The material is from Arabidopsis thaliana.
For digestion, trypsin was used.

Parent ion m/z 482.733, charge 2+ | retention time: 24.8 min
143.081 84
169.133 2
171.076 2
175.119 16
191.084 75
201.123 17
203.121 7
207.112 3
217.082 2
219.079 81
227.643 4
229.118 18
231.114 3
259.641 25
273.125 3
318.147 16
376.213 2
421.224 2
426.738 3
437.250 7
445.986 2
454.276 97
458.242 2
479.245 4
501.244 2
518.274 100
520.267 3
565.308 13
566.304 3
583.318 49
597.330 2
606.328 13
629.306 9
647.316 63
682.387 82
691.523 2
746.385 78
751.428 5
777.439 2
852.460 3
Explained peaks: 175.119 y1 | 421.224 y3 | 518.274 y4 | 259.641 y4^2 | 647.316 y5 | 746.385 y6 | 219.079 b2 | 318.147 b3 | 454.276 y4-CH4SO | 501.244 y4-NH3 | 227.643 y4-CH4SO^2 | 583.318 y5-CH4SO | 629.306 y5-H2O | 682.387 y6-CH4SO | 191.084 a2 | 201.123 internal VE-CO | 203.121 internal MV-CO | 229.118 internal VE | 231.114 internal MV
Possible identities: {"SMVEPVM(ox)R": "99%"}
Calculated mass: 963.4518 Da
Matched intensity: 82%
Bonds covered: 5 of 7
Neutral mass: 963.451 Da
Residues whose order the peaks leave open: S1-M2, V6-M7